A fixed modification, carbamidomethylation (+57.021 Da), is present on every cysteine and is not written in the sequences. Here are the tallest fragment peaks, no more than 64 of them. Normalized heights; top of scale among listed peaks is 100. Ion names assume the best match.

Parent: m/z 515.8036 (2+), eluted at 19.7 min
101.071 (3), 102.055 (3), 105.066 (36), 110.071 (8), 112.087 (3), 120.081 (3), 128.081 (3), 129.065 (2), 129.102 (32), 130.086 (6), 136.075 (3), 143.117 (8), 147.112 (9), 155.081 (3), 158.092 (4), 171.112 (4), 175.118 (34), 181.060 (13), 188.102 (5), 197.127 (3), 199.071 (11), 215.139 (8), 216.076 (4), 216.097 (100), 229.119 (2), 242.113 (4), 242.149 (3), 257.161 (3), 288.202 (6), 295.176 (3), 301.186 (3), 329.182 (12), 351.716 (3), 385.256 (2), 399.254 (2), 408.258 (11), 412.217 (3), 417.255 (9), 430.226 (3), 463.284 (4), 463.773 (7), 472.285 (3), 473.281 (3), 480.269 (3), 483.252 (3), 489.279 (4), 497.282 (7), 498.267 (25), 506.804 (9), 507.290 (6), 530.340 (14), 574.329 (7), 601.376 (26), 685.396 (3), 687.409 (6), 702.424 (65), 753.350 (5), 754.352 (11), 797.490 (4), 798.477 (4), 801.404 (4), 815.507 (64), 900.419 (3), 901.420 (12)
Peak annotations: 147.112 y1 +K, 417.255 y3 +NR, 530.340 y4 +I, 601.376 y5 +A, 702.424 y6 +T, 351.716 y6^2+, 815.507 y7 +L, 408.258 y7^2+, 472.285 y8^2+ +Q, 216.097 b2 +SQ, 329.182 b3 +L, 430.226 b4 +T, 129.102 y1-H2O, 130.086 y1-NH3, 257.161 y4-NH3^2+, 685.396 y6-NH3, 797.490 y7-H2O, 798.477 y7-NH3, 399.254 y7-H2O^2+, 463.284 y8-H2O^2+, 463.773 y8-NH3^2+, 199.071 b2-NH3, 412.217 b4-H2O, 483.252 b5-H2O, 188.102 a2, 301.186 a3, 507.290 precursor-NH3^2+, 197.127 internal LT-H2O, 215.139 internal LT, 242.149 internal QL, 101.071 imm(Q), 112.087 imm(R-NH3)
Best candidate: SQLTAINRK
Reliability: very high, 99%
Chemical formula: C43H79N15O14

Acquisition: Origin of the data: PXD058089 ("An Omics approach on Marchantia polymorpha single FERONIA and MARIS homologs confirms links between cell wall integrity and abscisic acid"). organism=Marchantia polymorpha. The sample: run type: fraction series; material: thallus with rhizoids; pooled conditions: Tak-1, Tak-2, Mpfer-1, Mpmri-1; extract: strong cation exchange fractionation; fraction: SCX fraction 8. The sample was digested using trypsin. Data were collected with HCD fragmentation on Q Exactive Plus.